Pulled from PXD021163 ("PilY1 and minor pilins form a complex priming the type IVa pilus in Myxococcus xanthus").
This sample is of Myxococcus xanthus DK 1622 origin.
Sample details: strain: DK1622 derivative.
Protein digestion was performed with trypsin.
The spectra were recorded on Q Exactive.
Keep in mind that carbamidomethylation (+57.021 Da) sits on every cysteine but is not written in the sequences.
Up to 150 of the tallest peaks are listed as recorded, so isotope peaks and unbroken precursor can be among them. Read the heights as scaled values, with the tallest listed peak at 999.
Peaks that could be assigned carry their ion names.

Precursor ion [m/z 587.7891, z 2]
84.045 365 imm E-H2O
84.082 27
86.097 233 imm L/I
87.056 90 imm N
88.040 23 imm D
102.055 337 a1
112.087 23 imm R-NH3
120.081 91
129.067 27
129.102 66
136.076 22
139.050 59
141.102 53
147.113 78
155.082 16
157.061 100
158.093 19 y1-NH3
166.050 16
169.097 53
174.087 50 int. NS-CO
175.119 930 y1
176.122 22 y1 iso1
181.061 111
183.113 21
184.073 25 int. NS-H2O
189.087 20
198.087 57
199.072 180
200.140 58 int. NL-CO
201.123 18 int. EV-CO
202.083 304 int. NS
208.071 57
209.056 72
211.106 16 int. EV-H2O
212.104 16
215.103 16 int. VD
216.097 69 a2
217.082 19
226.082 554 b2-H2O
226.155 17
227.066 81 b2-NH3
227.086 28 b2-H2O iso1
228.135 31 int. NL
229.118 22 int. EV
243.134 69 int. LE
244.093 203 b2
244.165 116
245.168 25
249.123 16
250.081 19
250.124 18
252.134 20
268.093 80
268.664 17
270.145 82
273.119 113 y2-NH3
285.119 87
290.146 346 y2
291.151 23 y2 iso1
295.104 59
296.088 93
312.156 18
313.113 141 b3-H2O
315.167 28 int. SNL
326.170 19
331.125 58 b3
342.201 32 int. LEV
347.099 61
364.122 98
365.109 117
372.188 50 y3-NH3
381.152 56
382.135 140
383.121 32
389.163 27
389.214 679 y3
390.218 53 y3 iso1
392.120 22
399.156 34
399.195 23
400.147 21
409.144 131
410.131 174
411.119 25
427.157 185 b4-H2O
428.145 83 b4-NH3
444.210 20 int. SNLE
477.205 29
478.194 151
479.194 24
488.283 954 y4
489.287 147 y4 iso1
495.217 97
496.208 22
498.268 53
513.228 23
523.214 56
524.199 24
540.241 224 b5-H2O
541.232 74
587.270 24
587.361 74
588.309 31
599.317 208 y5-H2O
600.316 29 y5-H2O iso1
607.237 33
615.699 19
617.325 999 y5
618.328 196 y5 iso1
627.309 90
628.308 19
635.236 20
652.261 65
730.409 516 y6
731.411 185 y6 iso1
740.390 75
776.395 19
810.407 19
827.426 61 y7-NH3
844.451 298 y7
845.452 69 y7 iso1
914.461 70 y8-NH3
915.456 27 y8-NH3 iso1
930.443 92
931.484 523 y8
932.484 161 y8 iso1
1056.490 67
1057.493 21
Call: ENSNLEVVDR
Match confidence: 99%
Close rivals: none close
Molecular formula: C47H79N15O20; Error: +0.9 ppm; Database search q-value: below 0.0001; Source protein: Uncharacterized protein (MXAN_5881, Q1D005); Protein's organism: Myxococcus xanthus; Residues whose order the peaks leave open: E1-N2